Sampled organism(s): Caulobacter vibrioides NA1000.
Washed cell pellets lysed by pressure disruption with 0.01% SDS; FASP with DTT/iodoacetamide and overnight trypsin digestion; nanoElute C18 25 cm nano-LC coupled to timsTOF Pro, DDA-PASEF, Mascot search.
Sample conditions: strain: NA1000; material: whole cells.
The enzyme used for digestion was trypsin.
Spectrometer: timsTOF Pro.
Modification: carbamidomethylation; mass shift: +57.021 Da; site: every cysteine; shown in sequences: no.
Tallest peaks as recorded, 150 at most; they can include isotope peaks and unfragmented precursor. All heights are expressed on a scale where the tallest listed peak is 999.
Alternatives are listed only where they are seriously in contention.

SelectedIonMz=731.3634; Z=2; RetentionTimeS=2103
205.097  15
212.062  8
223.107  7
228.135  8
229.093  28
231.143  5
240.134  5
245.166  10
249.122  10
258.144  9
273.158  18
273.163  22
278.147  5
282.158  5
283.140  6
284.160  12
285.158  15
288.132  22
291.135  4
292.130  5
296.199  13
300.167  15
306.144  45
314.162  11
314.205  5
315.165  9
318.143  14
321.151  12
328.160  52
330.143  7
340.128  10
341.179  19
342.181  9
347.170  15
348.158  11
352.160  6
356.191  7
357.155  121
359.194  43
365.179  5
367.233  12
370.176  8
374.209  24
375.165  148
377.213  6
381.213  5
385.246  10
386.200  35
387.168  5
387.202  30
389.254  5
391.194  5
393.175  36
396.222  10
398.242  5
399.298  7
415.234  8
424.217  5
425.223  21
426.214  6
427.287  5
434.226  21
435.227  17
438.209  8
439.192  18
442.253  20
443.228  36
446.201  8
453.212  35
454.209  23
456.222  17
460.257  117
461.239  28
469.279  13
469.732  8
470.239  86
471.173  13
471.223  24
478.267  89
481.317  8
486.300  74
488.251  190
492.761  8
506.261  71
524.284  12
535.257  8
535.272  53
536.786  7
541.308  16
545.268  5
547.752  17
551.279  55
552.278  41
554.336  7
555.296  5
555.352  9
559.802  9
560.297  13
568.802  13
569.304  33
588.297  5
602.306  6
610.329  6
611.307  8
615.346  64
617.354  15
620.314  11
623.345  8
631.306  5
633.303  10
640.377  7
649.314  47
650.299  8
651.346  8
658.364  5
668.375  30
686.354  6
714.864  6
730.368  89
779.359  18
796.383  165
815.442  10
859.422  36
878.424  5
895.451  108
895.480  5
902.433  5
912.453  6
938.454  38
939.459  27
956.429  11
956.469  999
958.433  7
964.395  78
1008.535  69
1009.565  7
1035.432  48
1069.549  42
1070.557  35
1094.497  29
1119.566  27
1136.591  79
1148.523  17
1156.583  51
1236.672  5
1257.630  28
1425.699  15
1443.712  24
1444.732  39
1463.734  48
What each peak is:
mz,ion
389.254,y3 +TLR
486.300,y4 +P
615.346,y5 +E
859.422,y7 +ED
956.469,y8 +P
1069.549,y9 +L
535.272,y9++
1156.583,y10 +S
1257.630,y11 +T
205.097,b2 +GF
306.144,b3 +T
393.175,b4 +S
506.261,b5 +L
469.279,y4-NH3
938.454,y8-H2O
469.732,y8-H2O++
620.314,y11-H2O++
288.132,b3-H2O
375.165,b4-H2O
488.251,b5-H2O
278.147,a3
365.179,a4
478.267,a5
249.122,internal FT
471.173,internal PEDE
939.459,y8-H2O isotope
1070.557,y9 isotope
Sequences that fit:
1. GFTSLPEDEPTLR 99%
PTMs: none
Formula: C64H100N16O23
Mass error: -1.7 ppm
Explained intensity: 45%
Cleavages seen: 8 of 12
Protein's organism: Caulobacter vibrioides
Residues the ladder does not order: G1-F2, E7-D8, T11-R13
Likely co-fragmented peptide: LSIIAGPCQMESR (2+), giving b3 314.205, y3 391.194, b6 555.352, y8 964.395, y9 1035.432, y10 1148.523